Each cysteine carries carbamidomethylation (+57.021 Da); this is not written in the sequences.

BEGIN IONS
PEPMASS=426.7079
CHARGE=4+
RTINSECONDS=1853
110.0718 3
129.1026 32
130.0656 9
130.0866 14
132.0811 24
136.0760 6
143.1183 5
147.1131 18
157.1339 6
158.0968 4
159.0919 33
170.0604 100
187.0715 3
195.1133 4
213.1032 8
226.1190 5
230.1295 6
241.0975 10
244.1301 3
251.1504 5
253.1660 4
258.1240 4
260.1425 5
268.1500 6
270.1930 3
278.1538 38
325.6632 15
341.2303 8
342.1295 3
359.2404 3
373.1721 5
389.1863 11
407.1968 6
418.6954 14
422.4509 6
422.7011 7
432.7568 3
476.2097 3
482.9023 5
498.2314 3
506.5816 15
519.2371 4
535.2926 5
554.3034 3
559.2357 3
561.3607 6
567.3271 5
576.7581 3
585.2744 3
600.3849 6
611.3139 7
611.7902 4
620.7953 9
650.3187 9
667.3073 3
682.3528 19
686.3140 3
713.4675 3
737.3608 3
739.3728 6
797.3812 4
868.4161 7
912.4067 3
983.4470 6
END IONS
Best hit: WALRPEDGEDKEMK
Confidence in the match: very strong, 99%
Modifications: none; Formula: C73H114N20O25S; Monoisotopic mass: 1702.7985 Da; Mass error: +2.4 ppm; Intensity explained: 48%; Protein: Mitotic interactor and substrate of PLK1 (MISP, Q8IVT2); Position in protein: 109-122
Assignments:
m/z 129.1026: y1-H2O+
m/z 130.0866: y1-NH3+
m/z 147.1131: y1+
m/z 159.0919: imm(W)
m/z 230.1295: a2+
m/z 258.1240: b2+
m/z 260.1425: y2-H2O+
m/z 268.1500: y4++
m/z 278.1538: y2+
m/z 325.6632: y5++
m/z 341.2303: internal-ALR
m/z 342.1295: internal-PED
m/z 373.1721: internal-EDK
m/z 389.1863: y3-H2O+
m/z 407.1968: y3+
m/z 418.6954: y7++
m/z 422.4509: parent-NH3++++
m/z 422.7011: parent-NH3++++ M+1
m/z 476.2097: y8++
m/z 482.9023: y12+++
m/z 498.2314: internal-RPED
m/z 506.5816: y13+++
m/z 519.2371: b9-NH3++
m/z 535.2926: y4+
m/z 576.7581: b10-NH3++
m/z 650.3187: y5+
m/z 667.3073: y11++

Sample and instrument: The biological source of the sample is Homo sapiens. The fragments were produced by HCD.